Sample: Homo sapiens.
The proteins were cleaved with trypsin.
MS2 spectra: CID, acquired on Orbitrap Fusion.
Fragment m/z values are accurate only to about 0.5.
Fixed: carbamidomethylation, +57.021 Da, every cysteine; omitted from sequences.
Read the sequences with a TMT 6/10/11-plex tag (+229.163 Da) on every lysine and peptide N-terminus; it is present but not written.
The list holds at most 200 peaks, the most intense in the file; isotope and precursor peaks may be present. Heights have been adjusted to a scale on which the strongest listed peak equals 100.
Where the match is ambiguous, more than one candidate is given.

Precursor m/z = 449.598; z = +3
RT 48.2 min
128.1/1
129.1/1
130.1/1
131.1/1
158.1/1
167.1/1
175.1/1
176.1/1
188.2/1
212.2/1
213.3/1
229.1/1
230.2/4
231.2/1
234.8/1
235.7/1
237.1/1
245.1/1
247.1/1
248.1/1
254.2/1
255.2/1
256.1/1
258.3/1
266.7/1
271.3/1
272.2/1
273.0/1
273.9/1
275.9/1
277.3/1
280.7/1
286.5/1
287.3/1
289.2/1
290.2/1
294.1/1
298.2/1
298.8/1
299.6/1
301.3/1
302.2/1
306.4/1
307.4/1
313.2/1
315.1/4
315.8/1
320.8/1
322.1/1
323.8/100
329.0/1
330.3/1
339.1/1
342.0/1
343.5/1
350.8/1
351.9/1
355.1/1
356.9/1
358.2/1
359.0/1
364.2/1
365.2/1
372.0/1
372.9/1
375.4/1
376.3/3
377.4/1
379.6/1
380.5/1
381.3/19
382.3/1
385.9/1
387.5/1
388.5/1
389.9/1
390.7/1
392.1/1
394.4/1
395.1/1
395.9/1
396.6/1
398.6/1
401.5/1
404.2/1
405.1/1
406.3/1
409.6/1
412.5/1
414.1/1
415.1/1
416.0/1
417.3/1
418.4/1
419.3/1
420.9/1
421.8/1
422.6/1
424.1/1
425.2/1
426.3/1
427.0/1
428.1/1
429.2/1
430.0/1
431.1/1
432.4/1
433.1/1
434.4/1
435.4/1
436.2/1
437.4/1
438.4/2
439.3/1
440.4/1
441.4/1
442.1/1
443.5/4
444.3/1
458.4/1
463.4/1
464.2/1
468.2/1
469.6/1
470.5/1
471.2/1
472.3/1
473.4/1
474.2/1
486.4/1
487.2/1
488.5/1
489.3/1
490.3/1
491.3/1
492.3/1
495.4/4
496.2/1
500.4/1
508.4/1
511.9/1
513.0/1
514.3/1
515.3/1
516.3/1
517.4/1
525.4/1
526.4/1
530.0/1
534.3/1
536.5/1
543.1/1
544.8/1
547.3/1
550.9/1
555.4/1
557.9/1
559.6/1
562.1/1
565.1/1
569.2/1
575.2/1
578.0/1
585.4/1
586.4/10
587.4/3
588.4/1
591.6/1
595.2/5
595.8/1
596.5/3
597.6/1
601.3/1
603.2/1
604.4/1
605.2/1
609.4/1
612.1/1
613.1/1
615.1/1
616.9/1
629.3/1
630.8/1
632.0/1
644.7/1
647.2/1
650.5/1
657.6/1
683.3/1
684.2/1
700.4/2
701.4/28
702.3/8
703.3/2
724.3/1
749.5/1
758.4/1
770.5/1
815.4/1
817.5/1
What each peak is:
376.3 y1
323.8 y3²⁺
381.3 y4²⁺
495.4 y6²⁺
586.4 b3
701.4 b4
377.4 y1+i
587.4 b3+i
702.3 b4+i
Call: QIDDNRK
Estimated confidence: near certain, 99%
Formula: C51[13C]8H101N15[15N]2O18; Backbone bonds with an ion: 4 of 6; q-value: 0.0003; Protein match: Integrin alpha-6 (ITGA6, P23229); Location: 947-953; Observed mass: 1345.772 Da; Order not fixed by the main ion series: I2-D3, N5-R6